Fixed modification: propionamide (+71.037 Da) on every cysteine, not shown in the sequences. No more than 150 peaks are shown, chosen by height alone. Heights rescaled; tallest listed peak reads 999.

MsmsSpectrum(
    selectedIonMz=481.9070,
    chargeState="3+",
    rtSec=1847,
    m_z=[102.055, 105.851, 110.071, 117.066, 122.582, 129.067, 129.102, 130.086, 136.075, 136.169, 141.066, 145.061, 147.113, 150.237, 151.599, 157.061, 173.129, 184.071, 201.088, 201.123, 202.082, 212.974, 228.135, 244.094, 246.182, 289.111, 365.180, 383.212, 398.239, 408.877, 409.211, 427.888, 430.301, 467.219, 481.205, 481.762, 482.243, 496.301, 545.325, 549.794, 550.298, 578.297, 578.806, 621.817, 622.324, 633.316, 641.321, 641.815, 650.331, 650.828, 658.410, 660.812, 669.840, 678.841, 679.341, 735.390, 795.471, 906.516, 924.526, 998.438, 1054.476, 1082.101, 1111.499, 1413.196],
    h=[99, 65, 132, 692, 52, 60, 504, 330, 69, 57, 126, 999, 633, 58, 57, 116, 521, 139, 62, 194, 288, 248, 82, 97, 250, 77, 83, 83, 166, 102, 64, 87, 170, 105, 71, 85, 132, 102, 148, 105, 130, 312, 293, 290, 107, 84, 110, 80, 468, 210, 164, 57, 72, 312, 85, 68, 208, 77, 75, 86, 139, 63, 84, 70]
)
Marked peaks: y1 +K at 147.113, y2 +V at 246.182, y4 +AL at 430.301, y5 +D at 545.325, y6 +L at 658.410, y7 +H at 795.471, y7(2+) at 398.239, y8 +E at 924.526, y10(2+) +SS at 549.794, y11(2+) +G at 578.297, y12(2+) +S at 621.817, y13(2+) +G at 650.331, y14(2+) +G at 678.841, b2 +SG at 145.061, b3 +G at 202.082, b4 +S at 289.111, y1-H2O at 129.102, y1-NH3 at 130.086, y8-H2O at 906.516, y13-H2O(2+) at 641.321, y14-H2O(2+) at 669.840, b3-H2O at 184.071, a2 at 117.066, immonium E at 102.055, immonium H at 110.071, y10(2+)+i at 550.298, y12(2+)+i at 622.324, y13(2+)+i at 650.828, y14(2+)+i at 679.341
Best hit: SGGSGSSEHLDALVK (prob. 0.99)
Mods: none; Formula: C59H98N18O24; Calculated monoisotopic mass: 1442.7001 Da; Precursor error: -0.7 ppm; Share of listed intensity explained: 66%; Backbone bonds with an ion: 12 of 14; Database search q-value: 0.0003; Source protein: Glutaredoxin-related protein 5, mitochondrial (GLRX5, A6QLZ6); Location: 37-51; Taxon: Bos taurus; Measured neutral mass: 1442.699 Da; Peptide ends: one end was not made by the enzyme

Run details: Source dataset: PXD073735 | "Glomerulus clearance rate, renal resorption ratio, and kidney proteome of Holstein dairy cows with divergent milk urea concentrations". Source organism: Bos taurus. The sample: strain: German Holstein; material: kidney cortex and medulla; medium: total mixed ration, 15% crude protein. Proteolysis: trypsin. Mass spectrometer used: Q Exactive HF.